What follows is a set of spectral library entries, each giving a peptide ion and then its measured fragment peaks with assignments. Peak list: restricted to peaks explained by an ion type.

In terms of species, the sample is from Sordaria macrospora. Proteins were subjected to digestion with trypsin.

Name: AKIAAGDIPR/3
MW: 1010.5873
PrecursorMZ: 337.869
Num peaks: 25
70.065 11 imm. P
84.081 11 imm. K-NH3
86.097 92 imm. L/I
88.040 5 imm. D
115.087 2 int(AA-CO)
136.590 2 y2++
143.082 1 int(AA)
158.093 3 y1-NH3
173.055 1 int(GD)
175.119 33 y1
185.129 3 int(IA)
200.139 12 b2
244.094 2 int(AGD)
255.145 11 y2-NH3
272.172 100 y2
295.214 2 b3-H2O
313.224 6 b3
315.130 3 int(AAGD)
367.238 2 b4-NH3
384.260 12 b4
385.255 29 y3
455.297 3 b5
500.281 10 y4
557.307 14 y5
627.347 18 b7
Certainty: 99%

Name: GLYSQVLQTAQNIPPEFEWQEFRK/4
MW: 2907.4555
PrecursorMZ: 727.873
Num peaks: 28
216.098 2 int(SQ)
227.103 1 int(PE)
242.149 1 int(LQ)
243.109 3 int(QN)
315.167 1 int(SQV)
324.155 1 int(PPE)
334.175 1 b3
356.191 1 int(QNI)
379.159 1 int(YSQ)
415.193 1 int(TAQN)
450.285 2 y3
579.324 1 y4
600.262 2 int(PPEFE)
630.322 1 b6-H2O
648.336 2 b6
707.381 2 y5
737.857 1 y11-H2O++
738.349 2 y11-NH3++
761.420 1 b7
893.460 3 y6
1022.510 2 y7
1169.573 4 y8
1298.614 2 y9
1395.666 20 y10
1492.720 100 y11
1605.805 3 y12
1719.839 2 y13
1847.898 1 y14
Certainty: 99%

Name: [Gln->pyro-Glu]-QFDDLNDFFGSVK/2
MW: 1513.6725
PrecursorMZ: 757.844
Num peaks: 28
120.079 26 imm. F
129.102 11 y1-H2O
130.086 10 y1-NH3
147.113 21 y1
203.067 2 int(DD-CO)
230.077 3 int(ND)
231.061 18 int(DD)
231.112 39 a2
246.180 16 y2
259.107 35 b2
333.211 15 y3
346.139 2 a3
372.223 5 y4-H2O
374.134 34 b3
377.143 11 int(NDF)
390.233 42 y4
461.165 12 a4
471.151 18 b4-H2O
489.161 73 b4
537.303 37 y5
602.248 10 b5
684.370 37 y6
799.397 54 y7
813.301 4 b7-H2O
831.317 6 b7
895.422 7 y8-H2O
896.404 19 y8-NH3
913.439 100 y8
Certainty: 99%